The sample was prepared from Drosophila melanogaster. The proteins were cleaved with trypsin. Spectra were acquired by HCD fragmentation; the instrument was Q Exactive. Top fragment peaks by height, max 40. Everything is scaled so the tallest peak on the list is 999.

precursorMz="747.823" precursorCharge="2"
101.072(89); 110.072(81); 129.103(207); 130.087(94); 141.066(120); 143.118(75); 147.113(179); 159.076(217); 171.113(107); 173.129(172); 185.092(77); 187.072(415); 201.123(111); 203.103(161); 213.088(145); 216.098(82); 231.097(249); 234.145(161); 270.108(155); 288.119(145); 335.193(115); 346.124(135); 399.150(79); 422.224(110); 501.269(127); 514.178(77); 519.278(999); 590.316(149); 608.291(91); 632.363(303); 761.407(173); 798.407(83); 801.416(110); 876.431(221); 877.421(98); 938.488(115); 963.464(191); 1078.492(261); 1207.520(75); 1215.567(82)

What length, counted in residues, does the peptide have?
14 residues in total.

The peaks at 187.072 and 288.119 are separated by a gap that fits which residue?
A difference of 101.047 is observed; it matches threonine (T), residue mass 101.048.

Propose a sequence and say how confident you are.
GETEDSN[Deamidated]ELPSTSK [0.99]

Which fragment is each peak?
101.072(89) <unassigned>; 110.072(81) <unassigned>; 129.103(207) <y1-H2O>; 130.087(94) <y1-NH3>; 141.066(120) <unassigned>; 143.118(75) <unassigned>; 147.113(179) <y1>; 159.076(217) <a2>; 171.113(107) <unassigned>; 173.129(172) <unassigned>; 185.092(77) <internal PS>; 187.072(415) <b2>; 201.123(111) <unassigned>; 203.103(161) <internal ET-CO>; 213.088(145) <internal ET-H2O>; 216.098(82) <unassigned>; 231.097(249) <internal ET>; 234.145(161) <y2>; 270.108(155) <b3-H2O>; 288.119(145) <b3>; 335.193(115) <y3>; 346.124(135) <internal TED>; 399.150(79) <b4-H2O>; 422.224(110) <y4>; 501.269(127) <y5-H2O>; 514.178(77) <b5-H2O>; 519.278(999) <y5>; 590.316(149) <unassigned>; 608.291(91) <unassigned>; 632.363(303) <y6>; 761.407(173) <y7>; 798.407(83) <unassigned>; 801.416(110) <unassigned>; 876.431(221) <y8>; 877.421(98) <unassigned>; 938.488(115) <unassigned>; 963.464(191) <y9>; 1078.492(261) <y10>; 1207.520(75) <unassigned>; 1215.567(82) <unassigned>

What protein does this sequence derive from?
LD36501p (CC4, Q9VX35), residues 132 to 145; the same sequence is also encoded elsewhere (other genes: 1).

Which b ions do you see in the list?
b2 and b3.